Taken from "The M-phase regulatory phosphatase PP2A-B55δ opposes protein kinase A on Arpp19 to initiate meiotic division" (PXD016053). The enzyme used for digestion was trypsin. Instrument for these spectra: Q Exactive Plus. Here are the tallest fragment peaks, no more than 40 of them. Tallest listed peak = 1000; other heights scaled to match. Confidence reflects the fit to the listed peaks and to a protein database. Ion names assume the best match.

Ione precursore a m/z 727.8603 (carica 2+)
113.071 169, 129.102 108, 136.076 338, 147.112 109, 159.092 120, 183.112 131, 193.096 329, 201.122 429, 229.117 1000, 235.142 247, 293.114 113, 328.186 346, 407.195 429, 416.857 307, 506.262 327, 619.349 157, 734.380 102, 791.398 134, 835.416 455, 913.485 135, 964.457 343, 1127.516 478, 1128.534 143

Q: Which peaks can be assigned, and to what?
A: y1 +K (147.112), y3 +ME (407.195), y4 +V (506.262), y5 +I (619.349), y6 +D (734.380), y7 +T (835.416), y8 +E (964.457), y9 +Y (1127.516), b2 +ID (229.117), b3 +V (328.186), y1-H2O (129.102), a2 (201.122), internal YE (293.114), imm. Y (136.076)

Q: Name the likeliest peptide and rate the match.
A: IDVYETDIVMEK [99%]

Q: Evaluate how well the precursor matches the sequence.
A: The error is +3.4 ppm relative to the theoretical m/z of 727.8578.